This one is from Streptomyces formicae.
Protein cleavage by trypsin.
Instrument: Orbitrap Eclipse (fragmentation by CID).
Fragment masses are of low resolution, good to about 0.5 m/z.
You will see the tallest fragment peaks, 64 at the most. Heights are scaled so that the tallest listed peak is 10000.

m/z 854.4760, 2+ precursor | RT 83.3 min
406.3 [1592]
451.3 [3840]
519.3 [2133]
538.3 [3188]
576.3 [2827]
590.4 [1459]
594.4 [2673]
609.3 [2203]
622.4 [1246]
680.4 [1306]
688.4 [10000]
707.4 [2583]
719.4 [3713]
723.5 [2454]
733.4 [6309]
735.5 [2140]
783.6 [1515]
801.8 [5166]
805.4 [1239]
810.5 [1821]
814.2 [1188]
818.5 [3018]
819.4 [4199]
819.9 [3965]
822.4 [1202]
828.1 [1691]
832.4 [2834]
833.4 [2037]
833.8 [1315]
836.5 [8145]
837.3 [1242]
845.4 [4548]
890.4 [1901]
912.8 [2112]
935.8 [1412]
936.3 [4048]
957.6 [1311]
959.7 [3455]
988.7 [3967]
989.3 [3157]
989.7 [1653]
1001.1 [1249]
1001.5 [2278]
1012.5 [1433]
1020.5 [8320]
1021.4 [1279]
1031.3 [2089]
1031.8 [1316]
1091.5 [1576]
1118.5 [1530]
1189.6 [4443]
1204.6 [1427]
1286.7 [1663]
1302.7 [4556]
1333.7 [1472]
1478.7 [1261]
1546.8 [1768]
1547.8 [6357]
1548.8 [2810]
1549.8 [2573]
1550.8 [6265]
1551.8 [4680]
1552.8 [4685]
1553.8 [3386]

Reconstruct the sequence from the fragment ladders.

Neutral mass 1706.937 Da (precursor m/z 854.4760, 2+).

For the y series, read from the C-terminus and start from water plus a proton (19.018):
y 688.4: +669.4 = a gap that this step does not resolve
y 890.4: +202.0 = a gap that may be A + M, or D + S, or T + T (this step gives no order)
y 1118.5: +228.1 = a gap that may be D + L/I, or E + V, or M + P, or N + N (this step gives no order)
y 1189.6: +71.1 = A
y 1302.7: +113.1 = L/I
How far from the last y ion to MH+? 405.2 = T with the terminal +304.21

From the N-terminus, the b series, with one proton (1.007) as its origin:
b1 406.3: +405.3 = T with the terminal +304.21
b2 519.3: +113.0 = L/I
b3 590.4: +71.1 = A
b4 719.4: +129.0 = E
b5 818.5: +99.1 = V
b7 1020.5: +202.0 = a gap that may be A + M, or D + S, or T + T (this step gives no order)
b8 1091.5: +71.0 = A
b9 1204.6: +113.1 = L/I
b10 1333.7: +129.1 = E
Final b -> MH+ less water: 356.2 = a gap that this step does not resolve

What the steps support is [TMTpro]-TLAEV[gap 202.0]ALE[gap 356.2]; they leave the rest open. Read L as L or I.

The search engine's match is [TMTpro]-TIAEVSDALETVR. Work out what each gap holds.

202.0 Da is SD, whose residues add up to 202.059.
356.2 Da is TVR, whose residues add up to 356.217.
Its calculated mass is 1706.938 Da, and the precursor gives 1706.937.

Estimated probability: 99%
Ion assignments:
- y_6, 688.4
- y_8, 890.4
- y_10, 1118.5
- y_11, 1189.6
- y_12, 1302.7
- b_1, 406.3
- b_2, 519.3
- b_3, 590.4
- b_4, 719.4
- b_5, 818.5
- b_7, 1020.5
- b_8, 1091.5
- b_9, 1204.6
- b_10, 1333.7
- p-H2O++, 845.4
- b_7 13C, 1021.4